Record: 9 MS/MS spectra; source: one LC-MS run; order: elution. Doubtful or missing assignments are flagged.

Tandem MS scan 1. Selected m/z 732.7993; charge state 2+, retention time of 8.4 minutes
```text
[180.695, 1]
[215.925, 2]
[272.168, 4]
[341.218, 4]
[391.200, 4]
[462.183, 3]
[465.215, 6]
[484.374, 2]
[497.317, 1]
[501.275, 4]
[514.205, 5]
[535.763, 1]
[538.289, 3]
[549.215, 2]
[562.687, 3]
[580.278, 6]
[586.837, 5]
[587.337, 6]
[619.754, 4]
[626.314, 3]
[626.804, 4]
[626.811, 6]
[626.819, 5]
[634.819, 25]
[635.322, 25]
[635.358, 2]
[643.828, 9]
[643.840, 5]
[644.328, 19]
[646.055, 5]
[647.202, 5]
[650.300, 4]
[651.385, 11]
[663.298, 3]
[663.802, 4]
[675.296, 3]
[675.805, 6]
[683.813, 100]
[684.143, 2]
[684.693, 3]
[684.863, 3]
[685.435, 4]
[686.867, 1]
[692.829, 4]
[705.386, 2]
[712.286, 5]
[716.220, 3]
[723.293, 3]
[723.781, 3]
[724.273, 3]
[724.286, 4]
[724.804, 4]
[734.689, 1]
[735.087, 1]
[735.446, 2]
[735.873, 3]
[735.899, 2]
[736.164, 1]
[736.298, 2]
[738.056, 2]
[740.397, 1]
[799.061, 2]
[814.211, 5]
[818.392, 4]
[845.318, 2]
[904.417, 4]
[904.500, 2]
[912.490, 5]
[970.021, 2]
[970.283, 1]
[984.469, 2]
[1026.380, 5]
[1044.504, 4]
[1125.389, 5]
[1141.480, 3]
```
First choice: unknown

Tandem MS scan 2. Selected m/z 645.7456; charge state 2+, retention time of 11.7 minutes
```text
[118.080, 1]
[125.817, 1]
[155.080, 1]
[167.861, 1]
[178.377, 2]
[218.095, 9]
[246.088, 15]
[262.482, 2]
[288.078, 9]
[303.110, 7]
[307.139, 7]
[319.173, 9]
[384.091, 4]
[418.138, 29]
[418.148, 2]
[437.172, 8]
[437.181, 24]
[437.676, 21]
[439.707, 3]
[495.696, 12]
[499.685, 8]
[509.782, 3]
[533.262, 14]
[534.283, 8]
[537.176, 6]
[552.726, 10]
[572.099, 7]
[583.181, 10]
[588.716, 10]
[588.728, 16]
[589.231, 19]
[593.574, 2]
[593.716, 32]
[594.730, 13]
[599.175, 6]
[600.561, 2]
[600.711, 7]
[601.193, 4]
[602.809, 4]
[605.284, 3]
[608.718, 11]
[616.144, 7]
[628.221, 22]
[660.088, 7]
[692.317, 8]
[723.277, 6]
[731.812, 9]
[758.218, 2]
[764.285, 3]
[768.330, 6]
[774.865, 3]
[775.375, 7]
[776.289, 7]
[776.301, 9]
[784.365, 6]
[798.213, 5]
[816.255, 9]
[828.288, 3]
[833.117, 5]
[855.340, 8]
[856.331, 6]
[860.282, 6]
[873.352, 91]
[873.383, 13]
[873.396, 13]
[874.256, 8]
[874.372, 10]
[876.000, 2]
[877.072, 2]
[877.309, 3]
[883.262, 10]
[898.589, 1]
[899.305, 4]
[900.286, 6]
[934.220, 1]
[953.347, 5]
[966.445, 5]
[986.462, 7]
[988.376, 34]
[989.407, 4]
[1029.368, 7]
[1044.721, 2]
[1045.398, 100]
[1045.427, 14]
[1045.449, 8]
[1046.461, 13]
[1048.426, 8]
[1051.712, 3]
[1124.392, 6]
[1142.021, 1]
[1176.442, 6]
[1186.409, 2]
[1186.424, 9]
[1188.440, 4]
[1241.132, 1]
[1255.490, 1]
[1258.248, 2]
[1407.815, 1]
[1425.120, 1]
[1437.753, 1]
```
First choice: NMGDPY[+79.9663]GSGGQK
Confidence: very strong
Alternatives: none
Modified residues: phosphorylation on Y6
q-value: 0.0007
Protein's organism: Homo sapiens
Ions assigned: a2 (218.095); b2 (246.088); b3 (303.110); b4 (418.138); y8²⁺ (437.181); y6 (533.262); y11²⁺ (588.728); y11²⁺ M+1 (589.231); b6 (758.218); y7 (776.301); b7-NH3 (798.213); y8-H2O (855.340); y8-NH3 (856.331); y8 (873.352); y9 (988.376); y10 (1045.398); y11 (1176.442)

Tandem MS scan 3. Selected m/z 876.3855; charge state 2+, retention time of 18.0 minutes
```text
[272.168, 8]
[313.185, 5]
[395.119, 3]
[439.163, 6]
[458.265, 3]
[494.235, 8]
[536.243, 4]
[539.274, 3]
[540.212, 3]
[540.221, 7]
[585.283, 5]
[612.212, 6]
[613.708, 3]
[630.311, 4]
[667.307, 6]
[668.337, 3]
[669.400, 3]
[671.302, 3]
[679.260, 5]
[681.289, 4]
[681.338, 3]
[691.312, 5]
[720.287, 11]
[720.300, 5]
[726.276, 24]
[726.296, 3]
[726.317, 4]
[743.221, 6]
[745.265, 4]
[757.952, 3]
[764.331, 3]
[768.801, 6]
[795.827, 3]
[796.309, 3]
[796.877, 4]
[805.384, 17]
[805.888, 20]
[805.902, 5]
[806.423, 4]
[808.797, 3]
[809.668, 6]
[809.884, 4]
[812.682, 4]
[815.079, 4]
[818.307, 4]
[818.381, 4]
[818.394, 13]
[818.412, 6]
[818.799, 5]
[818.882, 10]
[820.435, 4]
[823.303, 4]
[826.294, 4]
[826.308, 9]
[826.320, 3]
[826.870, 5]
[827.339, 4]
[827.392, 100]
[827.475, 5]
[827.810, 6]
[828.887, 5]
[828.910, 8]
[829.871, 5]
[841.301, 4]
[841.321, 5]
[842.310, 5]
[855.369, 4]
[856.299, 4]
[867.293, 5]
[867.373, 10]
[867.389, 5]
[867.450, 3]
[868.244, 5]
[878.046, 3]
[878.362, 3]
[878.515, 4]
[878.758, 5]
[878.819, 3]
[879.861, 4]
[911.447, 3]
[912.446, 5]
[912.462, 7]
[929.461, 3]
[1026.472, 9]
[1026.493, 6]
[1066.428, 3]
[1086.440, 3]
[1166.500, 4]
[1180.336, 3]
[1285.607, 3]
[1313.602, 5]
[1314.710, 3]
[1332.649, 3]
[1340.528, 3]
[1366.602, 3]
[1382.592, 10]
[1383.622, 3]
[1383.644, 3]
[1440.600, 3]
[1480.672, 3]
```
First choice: VNVPEESRN[+0.9840]GETS[+79.9663]PR
Confidence: moderate
Alternatives: none
Ions assigned: y2 (272.168); b3 (313.185); y3 (439.163); b5 (539.274); y4 (540.221); b6 (668.337); y12-H3PO4²⁺ (671.302); y12²⁺ (720.287); y6 (726.276); y7-H2O (823.303); precursor-H3PO4²⁺ (827.392); y7 (841.301); precursor-H2O²⁺ (867.373); b8 (911.447); b9 (1026.493); y9-H2O (1066.428); b12 (1313.602); b13-H3PO4 (1382.592)

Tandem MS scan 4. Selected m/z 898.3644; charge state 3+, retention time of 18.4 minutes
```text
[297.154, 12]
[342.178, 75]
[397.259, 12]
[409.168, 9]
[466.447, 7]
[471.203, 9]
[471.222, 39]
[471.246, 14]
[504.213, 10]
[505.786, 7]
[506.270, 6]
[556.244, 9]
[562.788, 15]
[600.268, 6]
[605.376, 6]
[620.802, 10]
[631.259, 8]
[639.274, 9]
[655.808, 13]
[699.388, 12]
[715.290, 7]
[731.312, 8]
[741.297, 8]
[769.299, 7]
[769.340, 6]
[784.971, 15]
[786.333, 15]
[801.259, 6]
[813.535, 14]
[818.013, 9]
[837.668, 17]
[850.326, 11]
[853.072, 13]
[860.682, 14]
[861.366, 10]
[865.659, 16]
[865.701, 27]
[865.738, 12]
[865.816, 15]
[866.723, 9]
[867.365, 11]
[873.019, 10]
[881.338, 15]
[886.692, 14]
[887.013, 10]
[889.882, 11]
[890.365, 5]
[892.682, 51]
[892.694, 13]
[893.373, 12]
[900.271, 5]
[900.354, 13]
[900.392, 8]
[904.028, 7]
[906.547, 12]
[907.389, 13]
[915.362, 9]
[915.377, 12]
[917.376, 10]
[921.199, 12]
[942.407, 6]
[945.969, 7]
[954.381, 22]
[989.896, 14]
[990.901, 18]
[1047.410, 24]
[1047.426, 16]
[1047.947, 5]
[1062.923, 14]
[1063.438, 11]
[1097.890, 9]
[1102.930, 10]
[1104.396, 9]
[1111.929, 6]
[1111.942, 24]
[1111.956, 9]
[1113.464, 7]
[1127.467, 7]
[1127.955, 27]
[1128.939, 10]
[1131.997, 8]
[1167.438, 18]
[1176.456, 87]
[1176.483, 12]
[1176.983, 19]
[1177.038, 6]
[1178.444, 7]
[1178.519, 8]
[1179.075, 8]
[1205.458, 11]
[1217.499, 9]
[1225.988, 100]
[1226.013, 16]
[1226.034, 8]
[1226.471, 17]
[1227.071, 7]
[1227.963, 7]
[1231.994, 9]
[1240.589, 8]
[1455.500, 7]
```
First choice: NQVEEDAEDS[+79.9663]GEADDEEKPEIHK
Confidence: very strong
Alternatives: none
Modified residues: phosphorylation on S10
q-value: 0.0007
Protein's organism: Homo sapiens
Ions assigned: b3 (342.178); y3 (397.259); b4 (471.222); y9²⁺ (562.788); b5 (600.268); y11²⁺ (655.808); b6 (715.290); b7-NH3 (769.299); b7 (786.333); precursor-H3PO4³⁺ (865.701); y15-NH3²⁺ (881.338); precursor-NH3³⁺ (892.682); b8 (915.362); y16²⁺ (954.381); y17²⁺ (989.896); y18²⁺ (1047.410); y19-H2O²⁺ (1102.930); y19²⁺ (1111.929); y20-H3PO4²⁺ (1127.467); y20-H2O²⁺ (1167.438); y20²⁺ (1176.456); y21-H3PO4²⁺ (1176.983); b21²⁺ (1205.458); y21-NH3²⁺ (1217.499); y21²⁺ (1225.988)

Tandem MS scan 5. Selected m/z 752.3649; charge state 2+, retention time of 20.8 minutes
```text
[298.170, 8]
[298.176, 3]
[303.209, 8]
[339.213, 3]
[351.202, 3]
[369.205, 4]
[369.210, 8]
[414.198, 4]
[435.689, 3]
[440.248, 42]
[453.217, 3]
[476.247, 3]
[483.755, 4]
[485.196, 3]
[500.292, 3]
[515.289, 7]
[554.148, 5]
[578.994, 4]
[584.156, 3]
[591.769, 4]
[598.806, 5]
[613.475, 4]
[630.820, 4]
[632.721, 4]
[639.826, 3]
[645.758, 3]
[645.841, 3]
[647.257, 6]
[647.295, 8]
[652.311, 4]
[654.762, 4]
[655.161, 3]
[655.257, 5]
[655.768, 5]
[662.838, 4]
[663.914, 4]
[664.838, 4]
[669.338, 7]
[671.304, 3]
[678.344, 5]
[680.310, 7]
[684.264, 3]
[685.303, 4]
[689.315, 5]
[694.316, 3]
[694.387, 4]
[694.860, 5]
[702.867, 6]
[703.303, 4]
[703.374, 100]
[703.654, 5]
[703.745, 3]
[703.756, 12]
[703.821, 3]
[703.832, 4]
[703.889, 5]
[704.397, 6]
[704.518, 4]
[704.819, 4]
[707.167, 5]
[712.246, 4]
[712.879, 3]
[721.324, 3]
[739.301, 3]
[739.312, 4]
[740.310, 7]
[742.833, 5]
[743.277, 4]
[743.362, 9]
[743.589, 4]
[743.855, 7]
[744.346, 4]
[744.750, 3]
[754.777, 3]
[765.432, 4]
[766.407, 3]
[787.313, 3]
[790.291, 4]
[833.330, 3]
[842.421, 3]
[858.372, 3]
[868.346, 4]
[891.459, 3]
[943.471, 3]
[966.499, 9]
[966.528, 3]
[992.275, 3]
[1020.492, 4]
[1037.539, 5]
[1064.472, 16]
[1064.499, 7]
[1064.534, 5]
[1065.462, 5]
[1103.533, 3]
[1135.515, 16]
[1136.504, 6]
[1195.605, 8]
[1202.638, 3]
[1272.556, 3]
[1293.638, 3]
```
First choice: PLSAAPVEGS[+79.9663]PDRK
Confidence: very strong
Alternatives: none
Modified residues: phosphorylation on S10
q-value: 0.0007
Protein's organism: Homo sapiens
Ions assigned: b3 (298.176); y2 (303.209); b4-H2O (351.202); b4 (369.210); b5 (440.248); y9-H3PO4²⁺ (483.755); y4 (515.289); y12²⁺ (647.295); precursor-H3PO4²⁺ (703.374); y13²⁺ (703.832); y6 (739.312); precursor-H2O²⁺ (743.362); precursor-NH3²⁺ (743.855); y7 (868.346); b10-H3PO4 (891.459); y9-H3PO4 (966.499); y10-H3PO4 (1037.539); y9 (1064.472); b12-H3PO4 (1103.533); y10 (1135.515); y12-H3PO4 (1195.605)

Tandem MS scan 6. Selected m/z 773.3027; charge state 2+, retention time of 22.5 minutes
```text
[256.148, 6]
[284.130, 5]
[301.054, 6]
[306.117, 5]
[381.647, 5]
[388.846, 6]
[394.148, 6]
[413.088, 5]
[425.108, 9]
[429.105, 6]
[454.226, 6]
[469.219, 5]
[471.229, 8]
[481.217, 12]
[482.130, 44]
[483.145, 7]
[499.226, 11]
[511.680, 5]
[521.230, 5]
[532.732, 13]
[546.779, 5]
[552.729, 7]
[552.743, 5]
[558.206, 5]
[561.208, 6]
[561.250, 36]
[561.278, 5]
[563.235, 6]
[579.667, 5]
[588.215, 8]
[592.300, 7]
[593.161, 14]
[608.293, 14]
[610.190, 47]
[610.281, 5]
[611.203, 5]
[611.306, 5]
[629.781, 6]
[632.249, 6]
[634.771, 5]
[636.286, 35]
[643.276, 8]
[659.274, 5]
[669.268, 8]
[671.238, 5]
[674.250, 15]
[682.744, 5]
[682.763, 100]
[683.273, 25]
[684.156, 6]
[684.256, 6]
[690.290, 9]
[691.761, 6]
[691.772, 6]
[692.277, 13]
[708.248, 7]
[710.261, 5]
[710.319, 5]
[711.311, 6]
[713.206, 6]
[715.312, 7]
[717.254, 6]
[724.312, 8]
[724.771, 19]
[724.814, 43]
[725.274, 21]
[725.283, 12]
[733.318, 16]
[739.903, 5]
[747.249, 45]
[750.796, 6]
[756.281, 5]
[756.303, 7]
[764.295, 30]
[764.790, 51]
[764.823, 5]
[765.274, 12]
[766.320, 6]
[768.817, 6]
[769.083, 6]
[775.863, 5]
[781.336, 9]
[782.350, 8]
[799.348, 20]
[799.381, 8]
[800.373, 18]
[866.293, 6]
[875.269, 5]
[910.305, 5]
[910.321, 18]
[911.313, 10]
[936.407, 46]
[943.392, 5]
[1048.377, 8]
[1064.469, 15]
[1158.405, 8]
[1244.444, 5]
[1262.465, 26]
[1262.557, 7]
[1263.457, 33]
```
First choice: PWSQHYHQGY[+79.9663]Y
Confidence: very strong
Alternatives: none
Modified residues: phosphorylation on Y10
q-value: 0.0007
Protein's organism: Homo sapiens
Ions assigned: a2 (256.148); y2 (425.108); b4-H2O (481.217); y3 (482.130); b4 (499.226); b8²⁺ (532.732); b9-NH3²⁺ (552.743); b9²⁺ (561.250); y8²⁺ (588.215); y4-NH3 (593.161); a5 (608.293); y4 (610.190); b5 (636.286); b10-NH3²⁺ (674.250); b10²⁺ (682.763); precursor-H3PO4²⁺ (724.312); y10²⁺ (724.771); y10²⁺ M+1 (725.274); y5 (747.249); precursor-H2O²⁺ (764.295); precursor-NH3²⁺ (764.790); b6-H2O (781.336); b6 (799.348); y6 (910.305); b7 (936.407); b8 (1064.469); y8-NH3 (1158.405); y9-H2O (1244.444); y9 (1262.465)

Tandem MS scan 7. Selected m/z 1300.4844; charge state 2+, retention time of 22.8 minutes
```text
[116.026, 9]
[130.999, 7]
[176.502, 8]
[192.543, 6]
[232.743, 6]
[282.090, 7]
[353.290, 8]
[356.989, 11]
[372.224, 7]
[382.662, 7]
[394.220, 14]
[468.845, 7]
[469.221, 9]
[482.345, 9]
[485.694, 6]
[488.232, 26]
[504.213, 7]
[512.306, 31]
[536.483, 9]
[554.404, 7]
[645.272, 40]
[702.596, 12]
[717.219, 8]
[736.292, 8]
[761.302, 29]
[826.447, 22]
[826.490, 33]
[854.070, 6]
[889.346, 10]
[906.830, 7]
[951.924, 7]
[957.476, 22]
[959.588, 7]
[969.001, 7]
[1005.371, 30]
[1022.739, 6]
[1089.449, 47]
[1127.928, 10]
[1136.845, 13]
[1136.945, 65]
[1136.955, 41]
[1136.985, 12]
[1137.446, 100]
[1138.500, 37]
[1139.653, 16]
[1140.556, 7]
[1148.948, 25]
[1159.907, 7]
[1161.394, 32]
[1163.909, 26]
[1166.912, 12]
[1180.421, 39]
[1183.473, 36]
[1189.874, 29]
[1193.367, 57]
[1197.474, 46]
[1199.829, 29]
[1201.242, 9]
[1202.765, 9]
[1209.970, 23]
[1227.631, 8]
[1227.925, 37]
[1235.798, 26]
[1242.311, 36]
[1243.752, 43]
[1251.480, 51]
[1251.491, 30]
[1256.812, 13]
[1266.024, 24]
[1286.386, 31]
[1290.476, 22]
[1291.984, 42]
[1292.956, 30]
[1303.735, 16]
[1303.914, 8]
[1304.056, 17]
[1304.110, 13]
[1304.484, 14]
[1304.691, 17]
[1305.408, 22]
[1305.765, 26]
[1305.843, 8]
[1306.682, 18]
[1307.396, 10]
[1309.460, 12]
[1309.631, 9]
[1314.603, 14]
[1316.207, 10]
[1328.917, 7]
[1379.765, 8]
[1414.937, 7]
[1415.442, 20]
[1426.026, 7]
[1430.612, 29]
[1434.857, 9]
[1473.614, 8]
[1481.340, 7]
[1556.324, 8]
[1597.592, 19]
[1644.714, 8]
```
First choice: not identified

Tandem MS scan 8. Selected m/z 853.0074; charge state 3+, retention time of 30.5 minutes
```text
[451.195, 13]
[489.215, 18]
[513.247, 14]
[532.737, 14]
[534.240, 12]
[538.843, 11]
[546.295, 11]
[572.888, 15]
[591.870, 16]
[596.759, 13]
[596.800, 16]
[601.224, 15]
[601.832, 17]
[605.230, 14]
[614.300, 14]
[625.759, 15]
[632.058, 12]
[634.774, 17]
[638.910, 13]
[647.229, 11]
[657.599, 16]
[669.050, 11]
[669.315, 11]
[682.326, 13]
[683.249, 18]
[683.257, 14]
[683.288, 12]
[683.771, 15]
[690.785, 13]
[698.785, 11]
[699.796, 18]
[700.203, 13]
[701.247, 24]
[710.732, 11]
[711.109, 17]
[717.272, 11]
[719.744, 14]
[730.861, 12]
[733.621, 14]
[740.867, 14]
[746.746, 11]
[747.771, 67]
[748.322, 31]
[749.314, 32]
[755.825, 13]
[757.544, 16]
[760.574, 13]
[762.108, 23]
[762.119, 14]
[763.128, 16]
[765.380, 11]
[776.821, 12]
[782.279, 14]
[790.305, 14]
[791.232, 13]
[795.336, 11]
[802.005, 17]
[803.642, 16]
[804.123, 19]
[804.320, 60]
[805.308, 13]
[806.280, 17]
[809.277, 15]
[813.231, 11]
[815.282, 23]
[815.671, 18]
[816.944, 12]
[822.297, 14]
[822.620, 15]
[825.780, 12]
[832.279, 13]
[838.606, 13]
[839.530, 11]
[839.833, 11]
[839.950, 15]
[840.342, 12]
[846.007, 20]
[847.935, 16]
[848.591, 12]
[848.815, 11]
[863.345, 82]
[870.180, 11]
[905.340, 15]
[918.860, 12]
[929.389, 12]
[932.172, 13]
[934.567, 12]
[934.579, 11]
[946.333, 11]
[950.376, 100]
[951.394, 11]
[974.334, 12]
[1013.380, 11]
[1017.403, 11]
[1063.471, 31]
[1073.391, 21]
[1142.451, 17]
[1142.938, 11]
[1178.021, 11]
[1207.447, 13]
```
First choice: KASS[+79.9663]DMSASAGYEEISDPDMEEK
Confidence: very weak
Alternatives: KAS[+79.9663]SDMSASAGYEEISDPDMEEK (very weak); KASSDMS[+79.9663]ASAGYEEISDPDMEEK (very weak); KASSDMSAS[+79.9663]AGYEEISDPDMEEK (very weak)
The site of the modification is ambiguous.
Ions assigned (first sequence): y10²⁺ (596.759); b13²⁺ (683.257); b14-H3PO4²⁺ (698.785); b14²⁺ (747.771); y6 (748.322); b15²⁺ (804.320); y7 (863.345); b17²⁺ (905.340); y17²⁺ (929.389); y8 (950.376); y9 (1063.471); b11 (1073.391)

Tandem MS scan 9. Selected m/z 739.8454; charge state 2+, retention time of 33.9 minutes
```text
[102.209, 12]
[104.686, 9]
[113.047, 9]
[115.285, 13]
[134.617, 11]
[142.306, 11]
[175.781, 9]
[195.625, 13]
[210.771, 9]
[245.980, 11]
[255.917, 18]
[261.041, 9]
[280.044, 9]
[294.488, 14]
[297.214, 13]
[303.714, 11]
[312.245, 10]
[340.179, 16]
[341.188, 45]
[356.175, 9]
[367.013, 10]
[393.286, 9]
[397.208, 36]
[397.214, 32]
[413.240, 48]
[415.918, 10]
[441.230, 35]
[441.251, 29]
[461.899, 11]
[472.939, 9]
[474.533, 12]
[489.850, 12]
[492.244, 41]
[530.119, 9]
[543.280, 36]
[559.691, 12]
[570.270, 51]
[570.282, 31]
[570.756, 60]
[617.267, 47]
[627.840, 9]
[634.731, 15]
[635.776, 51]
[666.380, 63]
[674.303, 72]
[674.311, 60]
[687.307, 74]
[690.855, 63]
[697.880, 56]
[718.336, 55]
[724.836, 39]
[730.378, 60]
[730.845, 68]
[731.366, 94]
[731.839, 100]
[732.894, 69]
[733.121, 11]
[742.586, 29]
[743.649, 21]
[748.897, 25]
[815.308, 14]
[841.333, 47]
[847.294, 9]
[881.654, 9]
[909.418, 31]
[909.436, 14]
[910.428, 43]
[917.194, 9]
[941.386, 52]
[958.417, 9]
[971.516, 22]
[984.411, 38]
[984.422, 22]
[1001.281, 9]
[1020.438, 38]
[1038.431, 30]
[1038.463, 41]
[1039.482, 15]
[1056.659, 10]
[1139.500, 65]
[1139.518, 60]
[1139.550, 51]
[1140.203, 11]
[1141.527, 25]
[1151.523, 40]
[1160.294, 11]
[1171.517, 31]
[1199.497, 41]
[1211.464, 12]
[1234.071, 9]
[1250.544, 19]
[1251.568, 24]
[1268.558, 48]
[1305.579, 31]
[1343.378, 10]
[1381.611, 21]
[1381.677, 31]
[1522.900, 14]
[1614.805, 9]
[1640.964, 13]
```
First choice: PLETEY[+79.9663]GLSVYK
Confidence: strong
Alternatives: none
Modified residues: phosphorylation on Y6
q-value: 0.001
Protein's organism: Homo sapiens
Ions assigned: a4 (413.240); b4 (441.230); b5 (570.282); y6 (666.380); precursor-H3PO4²⁺ (690.855); precursor-H2O²⁺ (730.845); y7 (909.418); y8-H2O (1020.438); y8 (1038.463); y9 (1139.500); b10-H2O (1151.523); y10-H2O (1250.544); y10 (1268.558); y11 (1381.611)

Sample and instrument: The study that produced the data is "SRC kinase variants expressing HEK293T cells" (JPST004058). The sample comes from Homo sapiens. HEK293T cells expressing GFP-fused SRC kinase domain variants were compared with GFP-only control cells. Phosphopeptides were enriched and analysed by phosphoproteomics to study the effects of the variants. Conditions of this sample: strain: HEK293T; material: cell lysate; extract: TiO2 phosphopeptide enrichment. Protease: trypsin.